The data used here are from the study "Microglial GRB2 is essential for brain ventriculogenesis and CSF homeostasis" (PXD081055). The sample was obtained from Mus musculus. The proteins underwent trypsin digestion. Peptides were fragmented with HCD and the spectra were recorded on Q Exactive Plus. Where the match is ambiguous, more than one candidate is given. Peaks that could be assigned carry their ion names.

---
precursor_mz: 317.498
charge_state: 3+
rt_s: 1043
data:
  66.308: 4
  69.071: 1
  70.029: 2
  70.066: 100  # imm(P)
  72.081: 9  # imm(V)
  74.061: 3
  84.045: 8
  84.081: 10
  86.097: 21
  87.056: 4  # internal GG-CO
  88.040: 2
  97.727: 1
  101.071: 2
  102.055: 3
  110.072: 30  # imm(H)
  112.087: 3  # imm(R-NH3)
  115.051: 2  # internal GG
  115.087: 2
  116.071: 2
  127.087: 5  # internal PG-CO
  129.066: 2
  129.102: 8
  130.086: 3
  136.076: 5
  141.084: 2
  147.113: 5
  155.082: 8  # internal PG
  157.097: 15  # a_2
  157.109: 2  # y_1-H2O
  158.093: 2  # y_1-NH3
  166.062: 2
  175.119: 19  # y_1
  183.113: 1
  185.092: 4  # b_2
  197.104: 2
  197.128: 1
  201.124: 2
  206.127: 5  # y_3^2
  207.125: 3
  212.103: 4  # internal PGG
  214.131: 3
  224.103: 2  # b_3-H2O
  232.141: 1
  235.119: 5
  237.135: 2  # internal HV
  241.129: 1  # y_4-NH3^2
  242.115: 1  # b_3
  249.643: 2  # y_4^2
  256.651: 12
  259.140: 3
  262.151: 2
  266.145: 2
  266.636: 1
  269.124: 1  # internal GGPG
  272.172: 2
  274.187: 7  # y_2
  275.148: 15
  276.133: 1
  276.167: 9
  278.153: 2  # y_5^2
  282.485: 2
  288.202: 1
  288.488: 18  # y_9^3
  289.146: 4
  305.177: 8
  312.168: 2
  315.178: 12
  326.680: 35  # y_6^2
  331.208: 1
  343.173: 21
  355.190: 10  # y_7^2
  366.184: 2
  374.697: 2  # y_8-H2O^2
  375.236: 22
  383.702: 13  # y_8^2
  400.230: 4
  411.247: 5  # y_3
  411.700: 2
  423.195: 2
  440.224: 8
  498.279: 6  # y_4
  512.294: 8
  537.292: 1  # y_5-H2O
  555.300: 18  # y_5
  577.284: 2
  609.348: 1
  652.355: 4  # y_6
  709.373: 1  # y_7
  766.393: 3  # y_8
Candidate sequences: {"SPGGPGSHVR": "very strong"}
PTMs: none
Calculated monoisotopic mass: 949.4730 Da
Share of listed intensity explained: 58%
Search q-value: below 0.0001
Species: Mus musculus
Measured neutral mass: 949.472 Da
Order taken from the database: none
Likely interfering peptide: RGEPHVTR, 3+, precursor 317.84. Ions: b_2 214.131, y_2 276.167, b_3 343.173, y_3 375.236, b_4 440.224, y_4 512.294, b_5 577.284, y_5 609.348